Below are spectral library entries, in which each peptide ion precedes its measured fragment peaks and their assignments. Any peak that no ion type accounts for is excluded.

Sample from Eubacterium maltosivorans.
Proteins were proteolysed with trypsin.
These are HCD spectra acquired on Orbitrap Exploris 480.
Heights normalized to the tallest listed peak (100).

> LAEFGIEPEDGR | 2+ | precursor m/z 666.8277
157.1330 49 = a2
185.1288 63 = b2
232.1422 53 = y2
573.2595 100 = y5
702.2986 83 = y6
872.4032 92 = y8
1019.4760 93 = y9
Confidence in the match: confident

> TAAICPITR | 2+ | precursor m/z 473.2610
145.0975 44 = a2
173.0918 58 = b2
244.1296 40 = b3
486.2987 48 = y4
589.3143 55 = y5
702.4035 42 = y6
773.4352 100 = y7
Confidence in the match: confident

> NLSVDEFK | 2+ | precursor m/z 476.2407
200.1393 100 = a2
228.1334 26 = b2
294.1818 26 = y2
538.2469 33 = y4
637.3168 18 = y5
724.3474 86 = y6
Confidence in the match: confident